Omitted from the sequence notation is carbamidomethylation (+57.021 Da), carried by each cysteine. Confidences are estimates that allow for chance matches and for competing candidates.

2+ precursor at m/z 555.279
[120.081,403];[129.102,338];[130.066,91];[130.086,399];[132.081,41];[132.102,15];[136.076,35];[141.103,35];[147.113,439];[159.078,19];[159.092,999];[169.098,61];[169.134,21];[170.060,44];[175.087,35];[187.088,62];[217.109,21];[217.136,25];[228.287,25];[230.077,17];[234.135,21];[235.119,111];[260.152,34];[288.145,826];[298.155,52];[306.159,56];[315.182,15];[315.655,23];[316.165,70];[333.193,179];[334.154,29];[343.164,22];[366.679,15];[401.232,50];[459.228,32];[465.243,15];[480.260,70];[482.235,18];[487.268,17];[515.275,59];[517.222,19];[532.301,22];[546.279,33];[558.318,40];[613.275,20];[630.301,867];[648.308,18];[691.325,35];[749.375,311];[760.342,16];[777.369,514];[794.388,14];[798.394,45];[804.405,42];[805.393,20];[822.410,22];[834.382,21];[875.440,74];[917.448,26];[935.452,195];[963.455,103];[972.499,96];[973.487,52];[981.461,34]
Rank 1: HPALND(-h2o)FWK (prob. 0.70)
Neutral mass: 1108.543 Da
Peak labels: 159.092 W immonium; 630.301 b6+; 288.145 b3-H2O+; 777.369 b7+; 147.113 y1+; 120.081 F immonium; 130.086 y1-NH3+; 129.102 y1-H2O+; 749.375 a7+; 935.452 a8+; 333.193 y2+; 235.119 b2+; 963.455 b8+; 972.499 y8+; 875.440 y7+; 480.260 y3+; 316.165 y2-NH3+; 169.098 internal-PA; 515.275 b5-H2O+; 306.159 b3+; 401.232 b4-H2O+; 804.405 y6+; 691.325 y5+; 141.103 internal-PA-CO; 546.279 parent-H2O++; 334.154 internal-FW; 315.655 b6++; 217.109 b2-H2O+; 613.275 b6-NH3+; 482.235 b8++; 760.342 b7-NH3+; 315.182 y2-H2O+

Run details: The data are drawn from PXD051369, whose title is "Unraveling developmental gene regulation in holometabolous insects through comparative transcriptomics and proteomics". The biological material was derived from Bombyx mori. Sample conditions: material: whole animal; time: egg, freshly laid (white); stage: egg. Digested with trypsin. Fragment spectra were generated by HCD and measured on Orbitrap Exploris 480.